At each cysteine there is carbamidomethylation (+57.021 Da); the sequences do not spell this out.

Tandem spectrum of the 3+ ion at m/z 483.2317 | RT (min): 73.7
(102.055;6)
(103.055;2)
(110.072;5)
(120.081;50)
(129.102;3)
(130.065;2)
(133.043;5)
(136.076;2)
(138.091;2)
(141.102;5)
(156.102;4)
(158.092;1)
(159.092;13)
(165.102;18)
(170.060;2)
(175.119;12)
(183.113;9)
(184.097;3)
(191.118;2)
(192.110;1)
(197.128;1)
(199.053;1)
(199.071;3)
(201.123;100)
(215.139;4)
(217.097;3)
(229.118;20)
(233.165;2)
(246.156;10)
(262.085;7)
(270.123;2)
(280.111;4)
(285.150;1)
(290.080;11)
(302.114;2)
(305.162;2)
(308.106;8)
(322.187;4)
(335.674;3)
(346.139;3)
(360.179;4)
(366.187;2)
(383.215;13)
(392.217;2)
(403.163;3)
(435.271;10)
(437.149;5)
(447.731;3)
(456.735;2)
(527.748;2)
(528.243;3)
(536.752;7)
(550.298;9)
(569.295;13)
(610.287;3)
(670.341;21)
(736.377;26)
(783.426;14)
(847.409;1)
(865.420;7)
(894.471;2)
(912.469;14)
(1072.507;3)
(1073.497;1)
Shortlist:
- DLFCELTWHAR (confidence 99%)
Error: +1.3 ppm; Share of listed intensity explained: 73%; From protein: Polyketide synthase type I (MXAN_4300, Q1D4E8); Species: Myxococcus xanthus; Neutral mass: 1446.673 Da; Order taken from the database: D1-L2
Assignments:
102.055 → immonium E
110.072 → immonium H
120.081 → immonium F
133.043 → immonium C(cam)
158.092 → y1-17
159.092 → immonium W
175.119 → y1
192.110 → y3^2
197.128 → internal-LT-18
201.123 → a2
215.139 → internal-LT
229.118 → b2
246.156 → y2
262.085 → internal-CE-28
280.111 → internal-FC-28
285.150 → y4^2
290.080 → internal-CE
308.106 → internal-FC
335.674 → y5^2
366.187 → y3-17
383.215 → y3
392.217 → y6^2
403.163 → internal-CEL
437.149 → internal-FCE
447.731 → y7-18^2
456.735 → y7^2
527.748 → y8-18^2
528.243 → y8-17^2
536.752 → y8^2
569.295 → y4
610.287 → y9^2
670.341 → y5
783.426 → y6
912.469 → y7
1072.507 → y8
Further peaks fit a co-eluting peptide: VEWDLFR/2 at m/z 482.75, with y2 322.187, y3 435.271, y4 550.298, y5 736.377, y6 865.420

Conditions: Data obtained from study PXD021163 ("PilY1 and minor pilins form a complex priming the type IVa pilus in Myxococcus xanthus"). Sample from Myxococcus xanthus DK 1622. Protease for the digest: trypsin. MS used: Q Exactive.